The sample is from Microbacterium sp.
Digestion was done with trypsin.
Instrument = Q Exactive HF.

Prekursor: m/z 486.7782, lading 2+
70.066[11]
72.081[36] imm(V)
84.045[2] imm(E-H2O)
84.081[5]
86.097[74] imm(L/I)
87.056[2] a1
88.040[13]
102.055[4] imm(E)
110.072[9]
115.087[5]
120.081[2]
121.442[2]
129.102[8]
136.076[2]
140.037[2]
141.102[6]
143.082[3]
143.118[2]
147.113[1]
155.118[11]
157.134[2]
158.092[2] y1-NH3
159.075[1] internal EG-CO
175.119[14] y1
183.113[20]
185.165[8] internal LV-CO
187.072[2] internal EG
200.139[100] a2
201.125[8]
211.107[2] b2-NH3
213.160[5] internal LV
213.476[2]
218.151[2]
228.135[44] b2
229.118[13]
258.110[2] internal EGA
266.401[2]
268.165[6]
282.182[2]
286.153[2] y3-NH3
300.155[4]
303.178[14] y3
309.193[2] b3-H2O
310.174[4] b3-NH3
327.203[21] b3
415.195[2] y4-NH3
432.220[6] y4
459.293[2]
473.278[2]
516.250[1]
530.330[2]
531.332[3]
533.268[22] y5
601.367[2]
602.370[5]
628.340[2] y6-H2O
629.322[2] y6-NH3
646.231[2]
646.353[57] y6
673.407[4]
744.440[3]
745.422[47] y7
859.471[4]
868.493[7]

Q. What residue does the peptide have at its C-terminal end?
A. Arginine, R.

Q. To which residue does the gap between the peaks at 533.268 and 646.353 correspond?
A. The observed gap, 113.085, agrees with the residue mass of leucine or isoleucine (L/I), 113.084.

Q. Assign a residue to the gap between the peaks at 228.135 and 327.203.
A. Observed difference: 99.068. Matching residue: valine (V). Residue mass: 99.068.

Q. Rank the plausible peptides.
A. NLVLTEGAR, high, 99%
Likely also present: LDAAAAGALAK, 2+, precursor 486.28. Ions: 147.113 [y1]; 218.151 [y2]; 229.118 [b2]; 300.155 [b3]; 459.293 [y5]; 530.330 [y6]; 601.367 [y7]